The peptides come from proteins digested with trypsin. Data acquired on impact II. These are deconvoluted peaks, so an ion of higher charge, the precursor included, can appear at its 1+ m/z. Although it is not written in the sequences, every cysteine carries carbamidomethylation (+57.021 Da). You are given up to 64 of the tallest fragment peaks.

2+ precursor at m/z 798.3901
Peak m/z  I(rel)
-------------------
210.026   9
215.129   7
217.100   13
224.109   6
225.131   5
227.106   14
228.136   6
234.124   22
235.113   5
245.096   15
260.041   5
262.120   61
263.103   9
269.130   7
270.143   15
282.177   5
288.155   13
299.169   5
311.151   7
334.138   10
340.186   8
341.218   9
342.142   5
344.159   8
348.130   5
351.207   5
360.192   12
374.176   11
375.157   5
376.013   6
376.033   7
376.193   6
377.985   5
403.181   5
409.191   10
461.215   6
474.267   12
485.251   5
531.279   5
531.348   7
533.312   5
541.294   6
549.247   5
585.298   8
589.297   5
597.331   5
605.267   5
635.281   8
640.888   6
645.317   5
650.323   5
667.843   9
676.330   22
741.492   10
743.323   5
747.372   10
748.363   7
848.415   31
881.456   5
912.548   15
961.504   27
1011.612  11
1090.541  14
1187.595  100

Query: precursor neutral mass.
Taking the proton mass 1.00728 off the m/z and then multiplying by 2 gives 1594.766 Da.

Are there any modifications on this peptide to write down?
The answer is no.

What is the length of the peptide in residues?
14 residues.

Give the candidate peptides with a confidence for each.
FNFPELTASDLADR (prob. 99%)

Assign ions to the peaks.
a2	234.124
b2-NH3	245.096
b2	262.120
internal-PEL	340.186
y3-NH3	344.159
internal-FPE	374.176
b3	409.191
y4	474.267
y11-H2O++	585.298
y5	589.297
b5	635.281
y12++	667.843
y6	676.330
y7	747.372
b6	748.363
y8	848.415
y9	961.504
y10	1090.541
y11	1187.595

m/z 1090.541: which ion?
The annotation at m/z 1090.541 is y10, which stands for the last 10 residues (ELTASDLADR), charge 1+.

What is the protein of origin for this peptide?
Required for respiratory growth protein 9, mitochondrial (RRG9, P40156), residues 94 to 107.